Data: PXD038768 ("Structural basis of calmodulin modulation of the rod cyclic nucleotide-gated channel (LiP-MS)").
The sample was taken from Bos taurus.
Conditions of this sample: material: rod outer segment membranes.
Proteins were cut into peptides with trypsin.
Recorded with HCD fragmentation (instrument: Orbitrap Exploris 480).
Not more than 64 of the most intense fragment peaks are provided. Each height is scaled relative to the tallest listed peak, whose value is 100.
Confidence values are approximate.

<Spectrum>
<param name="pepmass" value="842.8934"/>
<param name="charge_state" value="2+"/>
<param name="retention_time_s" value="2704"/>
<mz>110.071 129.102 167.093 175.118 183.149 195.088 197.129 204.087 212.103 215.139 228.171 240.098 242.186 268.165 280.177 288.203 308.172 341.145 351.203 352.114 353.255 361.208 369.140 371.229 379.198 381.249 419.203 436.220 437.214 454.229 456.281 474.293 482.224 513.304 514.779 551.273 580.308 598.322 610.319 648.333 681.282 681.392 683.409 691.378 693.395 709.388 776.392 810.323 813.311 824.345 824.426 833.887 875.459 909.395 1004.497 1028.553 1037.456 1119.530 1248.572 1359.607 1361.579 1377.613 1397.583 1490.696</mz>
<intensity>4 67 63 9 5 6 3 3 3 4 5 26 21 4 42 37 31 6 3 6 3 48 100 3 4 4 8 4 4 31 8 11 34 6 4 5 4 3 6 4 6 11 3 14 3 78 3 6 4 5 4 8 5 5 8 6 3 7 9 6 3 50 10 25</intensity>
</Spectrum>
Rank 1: H[Carbamidomethyl]IEEDEVQSSADLR
Chance of being right: 85%
Modifications: carbamidomethylation on H1; Molecular formula: C68H109N21O29; Protein: Syntaxin-3 (STX3, A0AAA9TUV7); Protein positions: 101-114; Order taken from the database: S9-D12
Peak identities:
* 175.12 = y1 +R
* 288.20 = y2 +L
* 648.33 = y6
* 776.39 = y7 +Q
* 875.46 = y8 +V
* 1004.50 = y9 +E
* 1119.53 = y10 +D
* 1248.57 = y11 +E
* 1377.61 = y12 +E
* 1490.70 = y13 +I
* 308.17 = b2 +H[Carbamidomethyl]I
* 437.21 = b3 +E
* 681.28 = b5 +ED
* 810.32 = b6 +E
* 909.40 = b7 +V
* 1037.46 = b8 +Q
* 1397.58 = b12
* 1359.61 = y12-H2O
* 419.20 = b3-H2O
* 167.09 = a1
* 280.18 = a2
* 833.89 = parent-H2O 2+
* 110.07 = imm H